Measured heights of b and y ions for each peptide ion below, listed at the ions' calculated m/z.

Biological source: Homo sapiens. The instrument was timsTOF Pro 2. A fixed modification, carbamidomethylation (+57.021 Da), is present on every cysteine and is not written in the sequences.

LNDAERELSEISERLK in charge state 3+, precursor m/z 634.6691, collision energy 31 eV
316.690 713 y_5^2
343.161 320 b_3
373.232 375 y_6^2
414.696 399 b_7^2
416.298 252 y_3
471.238 464 b_8^2
481.269 399 y_8^2
545.341 273 y_4
579.275 562 b_10^2
632.373 999 y_5
635.817 164 b_11^2
699.342 341 b_6
744.904 293 y_12^2
745.457 706 y_6
780.423 474 y_13^2
828.385 95 b_7
837.936 842 y_14^2
874.499 259 y_7
878.447 297 b_15^2
894.958 283 y_15^2
941.469 123 b_8
961.531 310 y_8
1028.501 310 b_9
1157.543 164 b_10
1359.759 116 y_11
1486.702 191 b_13

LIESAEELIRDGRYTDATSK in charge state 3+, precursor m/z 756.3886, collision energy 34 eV
406.230 600 y_4
499.749 124 y_9^2
877.439 536 y_15^2
912.958 856 y_16^2
956.474 542 y_17^2
998.490 353 y_9
1017.511 588 b_18^2
1020.995 999 y_18^2
1061.027 705 b_19^2
1077.537 522 y_19^2
1269.668 418 b_11

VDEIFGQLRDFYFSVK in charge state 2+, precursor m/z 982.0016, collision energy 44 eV
333.213 754 y_3
344.145 612 b_3
457.229 367 b_4
480.282 354 y_4
604.298 999 b_5
789.378 335 b_7
790.413 483 y_6
902.462 445 b_8
905.440 561 y_7
1061.542 445 y_8
1173.590 354 b_10
1174.625 683 y_9
1302.684 793 y_10
1320.658 206 b_11
1359.706 522 y_11
1483.722 303 b_12
1630.790 425 b_13

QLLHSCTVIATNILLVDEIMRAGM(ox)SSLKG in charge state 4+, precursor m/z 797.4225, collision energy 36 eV
404.250 405 y_4
470.239 758 b_8^2
526.781 594 b_9^2
562.300 563 b_10^2
579.325 236 b_5
612.824 563 b_11^2
648.326 917 y_12^2
705.839 999 y_13^2
726.387 487 b_13^2
755.374 599 y_14^2
766.376 318 y_8
782.929 533 b_14^2
811.916 845 y_15^2
840.403 323 b_7
868.458 553 y_16^2
925.000 528 y_17^2
939.472 589 b_8
982.021 481 y_18^2
1011.040 384 b_18^2
1032.545 635 y_19^2
1052.556 195 b_9
1068.064 492 y_20^2
1123.593 312 b_10
1124.606 420 y_21^2
1166.602 266 y_11
1224.641 522 b_11
1338.683 128 b_12
1348.195 297 y_25^2
1348.700 369 b_24^2
1509.740 348 y_14

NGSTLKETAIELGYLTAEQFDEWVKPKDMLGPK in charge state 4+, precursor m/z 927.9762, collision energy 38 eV
473.235 427 b_5
508.275 674 b_10^2
545.312 359 y_5
572.796 640 b_11^2
601.330 599 b_6
629.338 513 b_12^2
657.849 999 b_13^2
730.373 348 b_7
739.380 385 b_14^2
771.903 531 y_13^2
795.922 367 b_15^2
831.421 217 b_8
845.437 464 y_14^2
846.446 270 b_16^2
885.486 277 y_8
902.458 270 b_9
909.466 517 y_15^2
973.988 517 y_16^2
1009.506 430 y_17^2
1010.515 864 b_19^2
1013.581 397 y_9
1015.542 340 b_10
1060.030 415 y_18^2
1112.650 172 y_10
1116.572 404 y_19^2
1144.584 247 b_11
1198.104 389 y_20^2
1226.615 329 y_21^2
1257.668 198 b_12
1283.156 75 y_22^2
1314.690 41 b_13
1347.678 183 y_23^2

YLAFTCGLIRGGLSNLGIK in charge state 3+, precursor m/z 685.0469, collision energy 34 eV
277.155 725 b_2
317.218 889 y_3
348.192 420 b_3
779.940 999 y_15^2
853.475 500 y_16^2
858.504 634 y_9
888.993 883 y_17^2
1014.605 530 y_10
1127.690 360 y_11

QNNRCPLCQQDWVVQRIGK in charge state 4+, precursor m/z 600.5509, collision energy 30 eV
337.145 364 b_5^2
350.727 501 y_6^2
400.261 705 y_7^2
442.214 282 b_7^2
473.319 188 y_4
493.301 999 y_8^2
513.253 353 b_4
550.814 552 y_9^2
586.258 423 b_9^2
601.378 325 y_5
614.844 90 y_10^2
673.283 302 b_5
700.446 920 y_6
707.801 415 b_11^2
758.888 529 y_12^2
770.336 196 b_6
799.515 392 y_7
815.430 357 y_13^2
850.375 447 b_13^2
863.956 423 y_14^2
883.420 94 b_7
985.594 215 y_8
1043.451 266 b_8
1100.621 372 y_9
1171.510 121 b_9
1228.680 423 y_10

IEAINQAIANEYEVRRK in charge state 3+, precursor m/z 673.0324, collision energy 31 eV
243.134 416 b_2
303.214 160 y_2
314.171 505 b_3
427.255 157 b_4
541.298 162 b_5
547.291 99 y_8^2
582.810 479 y_9^2
639.352 275 y_10^2
669.357 153 b_6
674.870 177 y_11^2
738.900 116 y_12^2
740.394 140 b_7
795.921 765 y_13^2
850.489 61 y_6
852.463 276 y_14^2
853.478 185 b_8
887.982 999 y_15^2
952.503 516 y_16^2

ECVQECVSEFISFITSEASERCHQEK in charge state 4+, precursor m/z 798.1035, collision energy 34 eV
389.149 146 b_3
404.214 263 y_3
429.206 220 y_6^2
517.208 371 b_4
572.762 297 y_9^2
637.283 257 y_10^2
646.250 232 b_5
680.799 387 y_11^2
701.304 182 y_5
731.323 506 y_12^2
787.865 407 y_13^2
806.281 486 b_6
857.405 153 y_6
861.399 839 y_14^2
904.915 999 y_15^2
905.349 142 b_7
961.457 878 y_16^2
986.447 209 y_7
992.381 133 b_8
1034.991 448 y_17^2
1073.479 128 y_8
1099.513 607 y_18^2
1121.424 468 b_9
1143.029 596 y_19^2
1144.516 360 y_9
1192.563 405 y_20^2
1268.492 108 b_10
1273.559 20 y_10
1381.576 153 b_11
1461.639 20 y_12
1468.608 99 b_12

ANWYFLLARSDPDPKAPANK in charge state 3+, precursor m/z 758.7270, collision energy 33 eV
261.156 57 y_2
363.219 299 y_7^2
372.167 266 b_3
429.246 120 y_4
469.259 999 y_9^2
500.283 79 y_5
526.772 130 y_10^2
535.230 121 b_4
568.306 82 b_9^2
628.378 63 y_6
648.339 121 y_12^2
669.336 169 b_11^2
682.298 51 b_5
683.857 128 y_13^2
725.430 319 y_7
740.399 105 y_14^2
775.375 87 b_13^2
795.382 44 b_6
796.941 164 y_15^2
823.902 17 b_14^2
840.457 68 y_8
870.476 296 y_16^2
887.949 55 b_15^2
908.466 46 b_7
923.468 97 b_16^2
937.510 92 y_9
952.007 308 y_17^2
979.504 47 b_8
1007.513 52 b_18^2
1045.047 160 y_18^2
1052.537 54 y_10
1064.534 72 b_19^2
1135.605 47 b_9
1139.569 58 y_11
1337.664 35 b_11
1549.743 76 b_13

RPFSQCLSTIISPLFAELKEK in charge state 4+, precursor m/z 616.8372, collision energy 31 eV
254.161 412 b_2
388.679 999 b_6^2
401.230 182 b_3
404.250 539 y_3
445.221 360 b_7^2
488.262 201 b_4
517.334 282 y_4
537.813 561 y_9^2
581.329 431 y_10^2
616.320 989 b_5
637.871 185 y_11^2
646.377 159 y_5
652.345 331 b_11^2
694.413 357 y_12^2
717.414 448 y_6
744.387 422 b_13^2
744.937 324 y_13^2
776.351 545 b_6
788.453 354 y_14^2
844.995 117 y_15^2
864.483 597 y_7
889.435 269 b_7
977.567 94 y_8
1074.619 260 y_9
1077.515 221 b_9
1161.651 191 y_10
1274.735 224 y_11

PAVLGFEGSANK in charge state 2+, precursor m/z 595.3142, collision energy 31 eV
261.156 132 y_2
268.166 312 b_3
332.193 79 y_3
381.250 501 b_4
419.225 157 y_4
438.271 110 b_5
476.246 165 y_5
585.340 186 b_6
605.289 229 y_6
714.382 265 b_7
752.357 129 y_7
771.404 99 b_8
809.379 999 y_8
858.436 99 b_9
922.463 826 y_9
929.473 13 b_10
1021.531 213 y_10
1043.516 73 b_11
1092.568 132 y_11

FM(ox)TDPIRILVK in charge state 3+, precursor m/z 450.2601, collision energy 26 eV
295.111 333 b_2
419.797 999 y_7^2
439.215 381 b_7^2
477.311 355 y_8^2
495.758 366 b_8^2
511.186 574 b_4
527.835 440 y_9^2
601.352 784 y_10^2
601.834 437 b_10^2
838.587 725 y_7
953.614 163 y_8
990.508 215 b_8
1103.592 377 b_9

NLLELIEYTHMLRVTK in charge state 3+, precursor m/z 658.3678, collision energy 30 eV
228.134 174 b_2
341.218 159 b_3
442.760 266 y_7^2
470.261 207 b_4
493.284 102 y_8^2
503.330 176 y_4
574.816 150 y_9^2
583.345 59 b_5
639.337 159 y_10^2
695.879 197 y_11^2
747.455 97 y_6
752.421 530 y_12^2
816.943 519 y_13^2
873.485 999 y_14^2
884.513 135 y_7
930.027 117 y_15^2
985.561 117 y_8
1089.583 162 b_9
1148.625 154 y_9